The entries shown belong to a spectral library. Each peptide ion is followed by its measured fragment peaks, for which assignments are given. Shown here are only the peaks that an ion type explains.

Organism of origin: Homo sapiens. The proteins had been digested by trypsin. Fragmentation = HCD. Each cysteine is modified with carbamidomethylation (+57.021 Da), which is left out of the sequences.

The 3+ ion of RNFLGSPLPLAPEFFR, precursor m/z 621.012
175.119 6.6 y1
183.150 38.8 PL-28 internal
199.108 1.3 PE-28 internal
211.145 34.7 PL internal
227.103 5.8 PE internal
266.156 2.3 b4^2
282.182 18.0 PLA internal
329.179 8.3 b6-18^2
338.185 2.1 b6^2
348.181 11.9 y5^2
374.171 5.8 PEF internal
377.706 2.5 b7-18^2
383.699 2.0 y6^2
386.709 5.5 b7^2
390.225 1.2 a3
418.220 6.5 b3
469.258 15.1 y3
488.769 21.0 y8^2
491.781 7.7 b9^2
503.312 1.4 a4
531.304 7.4 b4
588.328 8.6 b5
598.301 5.6 y4
647.363 9.4 a6
657.349 62.3 b6-18
675.359 65.1 b6
678.328 7.0 y5-17
695.354 99.8 y5
744.414 1.7 a7
749.366 1.4 y6-17
766.389 62.9 y6
772.414 4.9 b7
857.501 62.0 a8
879.473 23.5 y7
885.496 84.7 b8
976.527 100.0 y8
1095.637 1.8 b10
1138.673 1.6 a11
1166.666 4.2 b11
Est. probability: 0.99

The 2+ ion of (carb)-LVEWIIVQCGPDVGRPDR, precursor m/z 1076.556
112.087 3.5 imm R-17
129.102 7.9 a1
157.097 12.4 b1
159.092 25.8 imm W
175.119 55.6 y1
185.165 3.4 IV-28 internal
213.160 5.1 IV internal
229.118 8.6 VE internal
256.165 28.6 b2
272.176 5.1 WI-28 internal
300.170 6.9 WI internal
316.129 8.2 EW internal
385.208 71.3 b3
387.198 23.6 y3
413.254 4.0 WII internal
415.197 6.5 VEW internal
429.212 5.7 EWI internal
430.139 4.1 CGPD internal
525.278 20.5 PDVGR internal
528.281 9.4 VEWI internal
543.291 10.6 a4
571.287 39.1 b4
582.310 3.0 y5-18
583.293 5.2 y5-17
600.321 3.5 y5
678.327 3.9 y12^2
681.379 27.9 y6-18
684.371 24.6 b5
699.389 39.3 y6
734.869 5.3 y13^2
791.411 3.2 y14^2
797.455 6.2 b6
884.451 11.1 y15^2
951.466 5.9 y9-17
968.490 3.8 y9
1068.038 60.6 precursor-17^2
1068.540 100.0 precursor-17^2+i
1111.495 7.0 y10-17
1239.556 8.2 y11-17
1338.625 9.9 y12-17
1355.647 3.4 y12
1451.709 9.0 y13-17
1564.794 3.4 y14-17
1978.985 3.2 y17-17
Est. probability: 0.99

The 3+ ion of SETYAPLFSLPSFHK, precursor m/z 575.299
110.072 18.4 imm H
120.081 76.5 imm F
129.103 16.2 y1-18
130.087 10.3 y1-17
136.077 26.9 imm Y
147.114 15.3 y1
169.098 9.2 AP internal
173.130 10.3 SL-28 internal
183.150 30.2 PL-28 internal
189.088 82.8 a2
201.125 7.9 SL internal
211.145 26.4 PL internal
217.082 60.4 b2
237.125 41.4 TY-28 internal
265.119 32.6 TY internal
266.161 5.0 y2-18
282.181 9.2 APL internal
284.172 17.0 y2
300.120 11.2 b3-18
308.166 11.5 y5^2
318.131 11.8 b3
336.156 4.5 TYA internal
358.215 11.0 PLF internal
445.244 8.3 YAPL internal
469.221 9.1 PSFH internal
534.222 12.0 b5-18
552.234 5.1 b5
586.831 31.6 y10^2
597.320 8.6 y5-18
615.327 100.0 y5
622.344 11.4 y11^2
728.407 13.4 y6
744.362 9.3 b7-18
762.375 5.0 b7
815.442 40.2 y7
962.512 35.6 y8
1075.592 14.9 y9
1172.651 23.3 y10
Est. probability: 0.99